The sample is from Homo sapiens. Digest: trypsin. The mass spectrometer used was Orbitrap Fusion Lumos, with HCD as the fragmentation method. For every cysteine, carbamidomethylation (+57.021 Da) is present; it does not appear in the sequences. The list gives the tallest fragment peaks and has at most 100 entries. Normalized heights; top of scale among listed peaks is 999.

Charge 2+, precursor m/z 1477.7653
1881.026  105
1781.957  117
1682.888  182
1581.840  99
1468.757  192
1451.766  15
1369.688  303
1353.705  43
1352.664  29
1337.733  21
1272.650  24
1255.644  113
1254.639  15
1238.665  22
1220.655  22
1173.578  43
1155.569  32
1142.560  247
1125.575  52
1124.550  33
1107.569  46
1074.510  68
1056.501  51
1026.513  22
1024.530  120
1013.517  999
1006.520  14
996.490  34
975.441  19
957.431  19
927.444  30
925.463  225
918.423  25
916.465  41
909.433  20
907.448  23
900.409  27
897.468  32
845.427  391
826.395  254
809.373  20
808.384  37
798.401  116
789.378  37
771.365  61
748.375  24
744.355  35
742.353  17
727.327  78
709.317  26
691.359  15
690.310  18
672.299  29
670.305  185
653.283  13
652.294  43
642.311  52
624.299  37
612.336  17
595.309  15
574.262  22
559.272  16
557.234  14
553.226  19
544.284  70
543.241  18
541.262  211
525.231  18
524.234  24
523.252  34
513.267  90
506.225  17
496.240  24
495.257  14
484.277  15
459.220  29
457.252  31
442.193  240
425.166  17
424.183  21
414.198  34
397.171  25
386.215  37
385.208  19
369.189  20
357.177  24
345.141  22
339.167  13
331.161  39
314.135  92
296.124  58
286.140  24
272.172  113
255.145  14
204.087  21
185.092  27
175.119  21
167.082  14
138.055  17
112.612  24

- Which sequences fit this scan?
  1. FTPSEQVEGVVVTLVNLEPAPGFSANPR 0.99

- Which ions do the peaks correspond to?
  [(167.082, "PS-H2O internal"), (175.119, "y1"), (185.092, "PS internal"), (255.145, "y2-NH3"), (272.172, "y2"), (286.140, "TPS internal"), (296.124, "PSE-H2O internal"), (314.135, "PSE internal"), (339.167, "EQV-H2O internal"), (345.141, "SEQ internal"), (357.177, "EQV internal"), (369.189, "y3-NH3"), (385.208, "VEGV internal"), (386.215, "y3"), (414.198, "QVEG internal"), (442.193, "PSEQ internal"), (457.252, "y4"), (541.262, "PSEQV internal"), (544.284, "y5"), (574.262, "PGFSAN internal"), (670.305, "PSEQVE internal"), (672.299, "b6-H2O"), (690.310, "b6"), (691.359, "y6"), (748.375, "y7"), (771.365, "b7-H2O"), (789.378, "b7"), (845.427, "y8"), (900.409, "b8-H2O"), (916.465, "y9"), (918.423, "b8"), (957.431, "b9-H2O"), (975.441, "b9"), (996.490, "y10-NH3"), (1013.517, "y10"), (1056.501, "b10-H2O"), (1074.510, "b10"), (1124.550, "y11-H2O"), (1142.560, "y11"), (1155.569, "b11-H2O"), (1173.578, "b11"), (1254.639, "b12-H2O"), (1255.644, "y12"), (1272.650, "b12"), (1352.664, "y13-NH3"), (1353.705, "y26 2+"), (1369.688, "y13"), (1468.757, "y14"), (1581.840, "y15"), (1682.888, "y16"), (1781.957, "y17"), (1881.026, "y18")]

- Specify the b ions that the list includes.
  b6, b7, b8, b9, b10, b11 and b12.

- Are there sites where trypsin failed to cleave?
  No, none.

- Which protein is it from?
  Cartilage intermediate layer protein 2 (CILP2, Q8IUL8), residues 749 to 776.

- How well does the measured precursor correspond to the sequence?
  Error -0.8 ppm vs. calculated m/z 1477.7665.